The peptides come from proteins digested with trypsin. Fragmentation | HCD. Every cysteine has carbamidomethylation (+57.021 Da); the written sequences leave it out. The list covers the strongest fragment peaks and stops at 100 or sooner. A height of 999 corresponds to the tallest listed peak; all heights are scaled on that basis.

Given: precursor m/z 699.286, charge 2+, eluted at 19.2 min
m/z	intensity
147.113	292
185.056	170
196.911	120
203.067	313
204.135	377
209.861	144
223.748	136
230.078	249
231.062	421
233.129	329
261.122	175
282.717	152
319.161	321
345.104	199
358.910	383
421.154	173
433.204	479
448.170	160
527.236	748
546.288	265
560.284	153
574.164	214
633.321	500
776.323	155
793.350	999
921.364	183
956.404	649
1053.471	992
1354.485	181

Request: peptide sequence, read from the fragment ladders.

The precursor ion (m/z 699.286, charge 2+) has a neutral mass of 1396.557 Da.

The y ladder begins at 19.018 (water plus a proton) and is read from the C-terminus:
y1 147.113: +128.095 = K
y2 204.135: +57.022 = G
y3 319.161: +115.026 = D
y4 433.204: +114.043 = N
y5 546.288: +113.084 = L/I
y6 633.321: +87.033 = S
y7 793.350: +160.029 = C(+57.02)
y9 1053.471: +260.121 = a gap that could be L/I + M(+15.99), or P + Y
The last y ion falls 344.09 short of MH+, which corresponds to a stretch that the mass alone does not identify

The b ladder begins at 1.007 (a proton) and is read from the N-terminus:
b2 231.062: +230.055 = a mass that would fit D + D
b3 345.104: +114.042 = N

Together the steps give [230.055 Da]N[260.121 Da]CSLNDGK, with each open stretch written as its mass. Each L may be isoleucine.

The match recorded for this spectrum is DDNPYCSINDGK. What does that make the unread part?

- DD: calculated 230.054, observed 230.055
- PY: calculated 260.116, observed 260.121
The whole peptide comes to 1396.557 Da, against 1396.557 measured.

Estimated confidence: 99%
Peak annotations:
y1: 147.113
a2: 203.067
y2: 204.135
int(DN): 230.078
b2: 231.062
int(PY-CO): 233.129
int(PY): 261.122
y3: 319.161
b3: 345.104
int(PYC): 421.154
y4: 433.204
y9++: 527.236
y5: 546.288
y6: 633.321
y7-NH3: 776.323
y7: 793.350
y9: 1053.471